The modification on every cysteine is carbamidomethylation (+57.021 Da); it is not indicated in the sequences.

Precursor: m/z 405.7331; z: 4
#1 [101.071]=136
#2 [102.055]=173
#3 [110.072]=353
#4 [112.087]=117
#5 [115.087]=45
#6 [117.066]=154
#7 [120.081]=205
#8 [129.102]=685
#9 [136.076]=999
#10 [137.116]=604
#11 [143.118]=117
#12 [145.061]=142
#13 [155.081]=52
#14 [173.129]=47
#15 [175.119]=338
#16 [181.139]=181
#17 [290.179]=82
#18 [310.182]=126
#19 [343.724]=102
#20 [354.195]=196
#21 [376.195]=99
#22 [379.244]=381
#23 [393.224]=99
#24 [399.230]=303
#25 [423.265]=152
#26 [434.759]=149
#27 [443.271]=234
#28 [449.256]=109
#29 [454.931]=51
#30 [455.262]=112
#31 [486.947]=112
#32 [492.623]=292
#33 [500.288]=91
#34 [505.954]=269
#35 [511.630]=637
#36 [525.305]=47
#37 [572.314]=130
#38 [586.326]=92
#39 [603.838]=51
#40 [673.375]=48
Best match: SGIRTGYQAKQVRR
Confidence: 99%
Modifications: none
Elemental formula: C68H118N26O20
Calculated mass: 1618.9016 Da
Precursor error: +1.1 ppm
From protein: Fatty acid synthase (FASN, P49327)
Position in protein: 1918-1931
Neutral mass: 1618.903 Da
Order taken from the database: T5-G6, K10-R13
Assignments: 101.071 -> imm. Q | 112.087 -> imm. R-17 | 117.066 -> a2 | 136.076 -> imm. Y | 145.061 -> b2 | 175.119 -> y1 | 343.724 -> y5(2+) | 379.244 -> y6(2+) | 434.759 -> y7-17(2+) | 443.271 -> y7(2+) | 454.931 -> y11(3+) | 492.623 -> y12(3+) | 511.630 -> y13(3+) | 572.314 -> b6 | 603.838 -> y10(2+) | 673.375 -> y11-17(2+)

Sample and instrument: The sample derives from Homo sapiens. SILAC-labelled cell lysates mixed, limited proteolysis with proteinase K followed by trypsin (double digestion) or trypsin only (single digestion); bottom-up LC-MS/MS on a Q Exactive, three technical injections per biological replicate. Recorded for this sample: material: cell lysate; method: SILAC, Q Exactive; silac pair: MCF-10A vs MCF-7. Digestion protease: trypsin. The data were collected using HCD fragmentation.